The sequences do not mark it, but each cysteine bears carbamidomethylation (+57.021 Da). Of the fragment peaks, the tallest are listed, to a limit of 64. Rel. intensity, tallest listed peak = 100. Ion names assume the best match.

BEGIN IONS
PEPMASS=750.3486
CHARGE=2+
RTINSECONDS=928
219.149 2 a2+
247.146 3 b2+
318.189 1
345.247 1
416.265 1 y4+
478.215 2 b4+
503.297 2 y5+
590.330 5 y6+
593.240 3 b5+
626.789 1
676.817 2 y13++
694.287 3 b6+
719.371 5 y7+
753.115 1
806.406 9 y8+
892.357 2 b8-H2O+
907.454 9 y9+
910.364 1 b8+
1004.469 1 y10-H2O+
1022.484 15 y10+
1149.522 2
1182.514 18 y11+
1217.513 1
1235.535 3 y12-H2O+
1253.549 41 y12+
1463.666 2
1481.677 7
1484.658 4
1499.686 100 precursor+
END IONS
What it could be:
- FVACDTSQ(+0.98)SSAGLR [99%]
Modifications: deamidation on Q8 | Chemical formula: C61H98N18O24S | Theoretical neutral mass: 1498.6722 Da | From protein: Histone-lysine N-methyltransferase (AM587_10011003, W2N658) | Protein's organism: Phytophthora nicotianae | Observed mass: 1498.683 Da | Stretches of unproven order: A11-R14

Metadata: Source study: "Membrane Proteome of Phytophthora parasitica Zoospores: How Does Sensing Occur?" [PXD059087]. This sample is of Phytophthora nicotianae origin. Proteins were cut into peptides with trypsin. Analysis was carried out on timsTOF Pro.